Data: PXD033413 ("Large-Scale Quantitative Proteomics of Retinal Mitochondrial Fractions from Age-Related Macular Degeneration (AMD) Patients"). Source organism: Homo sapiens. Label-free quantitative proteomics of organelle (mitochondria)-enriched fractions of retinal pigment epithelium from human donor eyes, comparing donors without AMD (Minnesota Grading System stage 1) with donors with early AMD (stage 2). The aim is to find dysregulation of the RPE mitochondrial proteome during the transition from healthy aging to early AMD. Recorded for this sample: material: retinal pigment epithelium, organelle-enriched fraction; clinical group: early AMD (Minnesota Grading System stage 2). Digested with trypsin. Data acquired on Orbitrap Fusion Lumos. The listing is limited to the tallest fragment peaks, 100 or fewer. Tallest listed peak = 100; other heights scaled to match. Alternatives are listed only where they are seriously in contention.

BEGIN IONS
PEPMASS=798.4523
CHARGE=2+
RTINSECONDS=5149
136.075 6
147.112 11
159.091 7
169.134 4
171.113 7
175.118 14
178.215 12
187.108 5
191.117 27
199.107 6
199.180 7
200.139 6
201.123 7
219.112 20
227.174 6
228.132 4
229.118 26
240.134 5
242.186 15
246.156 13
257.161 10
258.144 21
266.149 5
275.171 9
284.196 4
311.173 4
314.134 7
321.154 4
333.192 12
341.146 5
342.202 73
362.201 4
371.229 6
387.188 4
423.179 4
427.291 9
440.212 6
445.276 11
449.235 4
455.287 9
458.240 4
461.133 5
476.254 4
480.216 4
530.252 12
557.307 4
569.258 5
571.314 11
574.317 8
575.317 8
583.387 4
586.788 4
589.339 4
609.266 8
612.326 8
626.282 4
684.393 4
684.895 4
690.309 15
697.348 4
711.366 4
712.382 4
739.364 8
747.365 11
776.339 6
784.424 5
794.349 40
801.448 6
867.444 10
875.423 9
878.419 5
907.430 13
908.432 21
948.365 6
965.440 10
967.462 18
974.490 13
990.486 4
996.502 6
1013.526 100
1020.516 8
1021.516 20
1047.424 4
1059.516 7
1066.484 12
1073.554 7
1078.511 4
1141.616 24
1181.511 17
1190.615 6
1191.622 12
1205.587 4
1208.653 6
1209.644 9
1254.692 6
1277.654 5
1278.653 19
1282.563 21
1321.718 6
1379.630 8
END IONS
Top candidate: IDLLKPDQVEGIQK
Assignment confidence: 99%
Modifications: none; Theoretical neutral mass: 1594.8930 Da; Mass error: -1.9 ppm; Bonds covered: 10 of 13; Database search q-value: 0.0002; From protein: Kinectin (KTN1, Q86UP2); Protein's organism: Homo sapiens; Cleavage: one end was not made by the enzyme
Peak assignments:
1013.526 → y_9
342.202 → b_3
229.118 → b_2
1141.616 → y_10
258.144 → y_2-NH3
1191.622 → b_11-NH3
571.314 → y_10++
445.276 → y_4
147.112 → y_1
257.161 → y_2-H2O
427.291 → a_4
275.171 → y_2
455.287 → b_4
574.317 → y_5
201.123 → a_2
371.229 → y_3-NH3
440.212 → internal-PDQV
1208.653 → b_11
1321.718 → b_12
1254.692 → y_11
996.502 → y_9-NH3
801.448 → y_7
341.146 → internal-PDQ
784.424 → y_7-NH3
569.258 → internal-PDQVE
684.895 → y_12++ 13C
684.393 → y_12++
583.387 → b_5